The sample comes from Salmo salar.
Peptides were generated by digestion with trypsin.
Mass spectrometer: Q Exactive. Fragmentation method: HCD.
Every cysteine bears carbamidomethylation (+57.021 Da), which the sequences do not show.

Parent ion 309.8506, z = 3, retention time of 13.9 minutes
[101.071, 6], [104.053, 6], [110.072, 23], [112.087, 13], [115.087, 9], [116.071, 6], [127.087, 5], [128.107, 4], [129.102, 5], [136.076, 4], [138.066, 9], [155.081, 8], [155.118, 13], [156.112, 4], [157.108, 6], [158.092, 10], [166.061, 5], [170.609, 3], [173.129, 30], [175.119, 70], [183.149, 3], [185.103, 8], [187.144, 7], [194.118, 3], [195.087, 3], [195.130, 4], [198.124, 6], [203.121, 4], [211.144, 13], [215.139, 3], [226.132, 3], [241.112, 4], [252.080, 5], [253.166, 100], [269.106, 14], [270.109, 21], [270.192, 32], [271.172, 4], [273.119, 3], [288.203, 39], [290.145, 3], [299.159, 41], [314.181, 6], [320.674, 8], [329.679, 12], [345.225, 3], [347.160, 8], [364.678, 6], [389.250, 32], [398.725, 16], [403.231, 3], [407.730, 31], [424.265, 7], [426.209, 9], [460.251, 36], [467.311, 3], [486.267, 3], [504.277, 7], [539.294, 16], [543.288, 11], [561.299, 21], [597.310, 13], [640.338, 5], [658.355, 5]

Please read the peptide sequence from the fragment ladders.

The precursor m/z of 309.8506 at charge 3+ translates to a neutral mass of 926.530 Da.

Series: y; read from: C-terminus; start: water plus a proton (19.018):
y1 175.119: +156.101 = R
y2 288.203: +113.084 = L/I
y3 389.250: +101.047 = T
y4 504.277: +115.027 = D
y5 561.299: +57.022 = G
y6 658.355: +97.056 = P
Last y ion to MH+: 269.18 = a gap (could be L/I + R, in either order)

Stepping through the b ions from the N-terminus, beginning from a proton (1.007):
b2 270.192: +269.185 = a gap (could be L/I + R, in either order)
b4 424.265: +154.073 = a gap (could be G + P, in either order)
b5 539.294: +115.029 = D
b6 640.338: +101.044 = T
Remainder from the last b ion to MH+ minus water: 269.19 = a gap (could be L/I + R, in either order)

Reading, N- to C-terminus: (269.185 Da)PGDTLR (unresolved stretches are given as masses). L stands for leucine or isoleucine, which have the same mass.

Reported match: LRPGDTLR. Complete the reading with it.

The gap of 269.185 is LR, calculated 269.185.
Its calculated mass is 926.530 Da, and the precursor gives 926.530.

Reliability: 99%
Interpreted peaks:
m/z 112.09: imm(R-NH3)
m/z 127.09: b2-NH3++
m/z 155.08: internal-PG
m/z 157.11: y1-H2O
m/z 158.09: y1-NH3
m/z 175.12: y1
m/z 187.14: internal-TL-CO
m/z 195.13: y3++
m/z 215.14: internal-TL
m/z 253.17: b2-NH3
m/z 270.11: internal-PGD
m/z 270.19: b2
m/z 288.20: y2
m/z 320.67: b6++
m/z 329.68: y6++
m/z 389.25: y3
m/z 398.73: y7-H2O++
m/z 407.73: y7++
m/z 424.27: b4
m/z 426.21: internal-RPGD
m/z 486.27: y4-H2O
m/z 504.28: y4
m/z 539.29: b5
m/z 543.29: y5-H2O
m/z 561.30: y5
m/z 640.34: b6
m/z 658.36: y6